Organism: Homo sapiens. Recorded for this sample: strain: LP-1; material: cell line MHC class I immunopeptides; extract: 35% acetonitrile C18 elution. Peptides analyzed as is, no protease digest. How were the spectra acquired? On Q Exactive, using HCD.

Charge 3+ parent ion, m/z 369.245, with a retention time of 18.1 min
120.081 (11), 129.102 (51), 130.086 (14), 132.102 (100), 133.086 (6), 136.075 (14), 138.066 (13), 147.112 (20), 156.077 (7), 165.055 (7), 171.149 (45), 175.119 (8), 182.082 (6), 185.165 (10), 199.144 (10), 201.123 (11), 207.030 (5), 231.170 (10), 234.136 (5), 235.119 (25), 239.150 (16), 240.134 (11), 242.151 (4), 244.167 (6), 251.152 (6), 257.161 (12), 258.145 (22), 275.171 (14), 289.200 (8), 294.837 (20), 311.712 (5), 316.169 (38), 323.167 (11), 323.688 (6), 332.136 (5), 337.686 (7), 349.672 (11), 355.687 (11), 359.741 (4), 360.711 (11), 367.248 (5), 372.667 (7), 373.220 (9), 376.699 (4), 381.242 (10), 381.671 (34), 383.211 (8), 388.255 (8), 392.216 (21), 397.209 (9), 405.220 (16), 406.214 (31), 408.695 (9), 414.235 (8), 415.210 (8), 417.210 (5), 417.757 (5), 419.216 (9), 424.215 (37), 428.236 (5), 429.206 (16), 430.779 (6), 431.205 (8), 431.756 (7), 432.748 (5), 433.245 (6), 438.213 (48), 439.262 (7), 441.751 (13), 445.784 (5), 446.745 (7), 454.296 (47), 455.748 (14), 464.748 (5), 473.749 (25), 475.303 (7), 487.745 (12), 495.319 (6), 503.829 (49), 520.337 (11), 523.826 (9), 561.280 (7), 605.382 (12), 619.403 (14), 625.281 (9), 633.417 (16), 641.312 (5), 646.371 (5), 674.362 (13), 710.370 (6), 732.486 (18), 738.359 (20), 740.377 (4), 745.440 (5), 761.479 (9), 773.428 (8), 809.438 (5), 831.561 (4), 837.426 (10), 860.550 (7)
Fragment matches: 147.112 [y1], 275.171 [y2], 388.255 [y3], 454.296 [y7++], 503.829 [y8++], 199.144 [b2], 605.382 [b5], 359.741 [b6++], 831.561 [b7], 129.102 [y1-H2O], 130.086 [y1-NH3], 257.161 [y2-H2O], 258.145 [y2-NH3], 445.784 [y7-NH3++], 495.319 [y8-NH3++], 171.149 [a2]
Best match: VVLRHIIQK - 0.99
Mods: none
Explained intensity: 24%
Bond coverage: 6 of 8
Protein: Glutathione S-transferase C-terminal domain-containing protein (GSTCD, Q8NEC7)
Organism: Homo sapiens
Stretches of unproven order: L3-H5